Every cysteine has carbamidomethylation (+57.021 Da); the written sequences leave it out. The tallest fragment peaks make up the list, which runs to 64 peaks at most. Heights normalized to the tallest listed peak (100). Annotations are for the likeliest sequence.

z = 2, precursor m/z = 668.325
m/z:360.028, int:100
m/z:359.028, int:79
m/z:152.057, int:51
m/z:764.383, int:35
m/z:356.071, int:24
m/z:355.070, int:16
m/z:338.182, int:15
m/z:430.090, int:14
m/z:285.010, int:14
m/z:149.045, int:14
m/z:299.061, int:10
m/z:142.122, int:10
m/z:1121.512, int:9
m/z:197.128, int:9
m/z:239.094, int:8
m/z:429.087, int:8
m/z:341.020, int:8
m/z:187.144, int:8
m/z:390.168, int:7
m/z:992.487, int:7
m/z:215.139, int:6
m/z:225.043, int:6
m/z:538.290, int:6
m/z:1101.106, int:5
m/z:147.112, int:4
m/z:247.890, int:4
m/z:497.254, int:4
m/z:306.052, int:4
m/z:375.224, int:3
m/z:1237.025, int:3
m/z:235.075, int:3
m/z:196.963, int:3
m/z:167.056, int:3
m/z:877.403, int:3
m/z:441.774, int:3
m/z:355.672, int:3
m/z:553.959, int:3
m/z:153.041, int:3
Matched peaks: 147.112 = y1 +K, 375.224 = y3 +LD, 538.290 = y4 +Y, 764.383 = y6 +PE, 1121.512 = y9 +ENN, 215.139 = b2 +LT, 197.128 = b2-H2O, 187.144 = a2
Putative peptide: LTENNPEYLDK - 99%
Modified residues: none
Formula: C58H90N14O22
Theoretical neutral mass: 1334.6354 Da
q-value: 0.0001
Measured neutral mass: 1334.635 Da

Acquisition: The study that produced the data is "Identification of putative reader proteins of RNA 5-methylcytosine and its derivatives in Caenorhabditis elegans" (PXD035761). This one is from Caenorhabditis elegans. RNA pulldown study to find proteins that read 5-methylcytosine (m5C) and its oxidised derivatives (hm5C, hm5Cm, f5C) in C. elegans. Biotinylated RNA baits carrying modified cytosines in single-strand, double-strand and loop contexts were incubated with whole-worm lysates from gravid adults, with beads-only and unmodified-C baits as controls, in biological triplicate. Conditions of this sample: material: whole worm lysate, RNA bait pulldown; time: gravid adult; medium: NGM plates with E. coli HB101. Digestion of the proteins employed trypsin. Tandem mass spectra were obtained on Q Exactive. Multiply charged fragments may be listed at their singly charged m/z, since the data were charge-deconvoluted.